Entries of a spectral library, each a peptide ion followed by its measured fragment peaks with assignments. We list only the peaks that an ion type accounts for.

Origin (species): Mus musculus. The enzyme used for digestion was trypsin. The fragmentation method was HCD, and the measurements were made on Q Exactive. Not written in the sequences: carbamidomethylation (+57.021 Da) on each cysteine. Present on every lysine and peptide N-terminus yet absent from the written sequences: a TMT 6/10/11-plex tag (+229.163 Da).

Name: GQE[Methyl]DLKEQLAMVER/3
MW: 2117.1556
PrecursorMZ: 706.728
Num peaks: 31
112.087 54 immonium R-17
158.093 179 y1-17
175.119 947 y1
229.118 55 int. DL
230.170 999 whole tag
242.150 55 int. QL
287.135 74 y2-17
287.192 147 b1
304.162 82 y2
387.256 114 a2
403.229 58 y3
415.251 212 b2
471.349 60 int. LK
530.312 72 a3
534.271 87 y4
558.307 112 b3
572.343 186 b6^2+
605.306 143 y5
636.865 191 b7^2+
673.336 888 b4
700.893 568 b8^2+
718.389 71 y6
723.422 546 y10^2+
757.435 335 b9^2+
786.418 74 b5
792.954 422 b10^2+
846.451 159 y7
852.460 54 y12^2+
858.474 165 b11^2+
908.002 81 b12^2+
975.493 149 y8
Probability: 90%

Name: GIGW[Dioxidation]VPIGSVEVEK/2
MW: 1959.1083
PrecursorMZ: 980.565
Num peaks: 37
183.150 106 int. PI-28
211.144 33 int. PI
230.171 898 whole tag
259.197 90 a1
268.166 52 int. PIG
287.192 467 b1
355.198 24 int. PIGS
372.281 281 a2
376.276 536 y1
400.277 230 b2
454.266 28 int. PIGSV
457.298 165 b3
487.308 38 y2-18
505.319 237 y2
583.309 48 int. PIGSVE
604.388 255 y3
647.372 401 a4
675.367 999 b4
715.421 29 y4-18
733.430 112 y4
746.441 457 a5
774.436 368 b5
832.499 46 y5
871.486 29 b6
919.532 51 y6
956.579 30 a7
971.555 24 parent-18^2+
972.060 36 parent-18^2+ M+1
976.552 173 y7
984.573 77 b7
1041.593 26 b8
1128.620 37 b9
1168.681 32 y9-18
1186.691 313 y9
1227.688 22 b10
1285.750 20 y10
1356.736 32 b11
Probability: 90%

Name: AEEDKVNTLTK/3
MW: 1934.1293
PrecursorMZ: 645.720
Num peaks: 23
230.171 999 whole tag
273.213 90 a1
301.208 132 b1
376.276 306 y1
402.256 51 a2
430.251 132 b2
477.324 246 y2
516.293 126 b5^2+
531.300 42 a3
559.294 84 b3
565.828 93 b6^2+
590.408 106 y3
622.849 142 b7^2+
631.418 224 y7^2+
639.712 37 parent-18^3+
640.046 54 parent-17^3+
640.378 82 parent-17^3+ M+1
664.369 52 b8-18^2+
673.372 66 b8^2+
674.321 370 b4
691.456 112 y4
805.501 114 y5
904.570 46 y6
Probability: 99%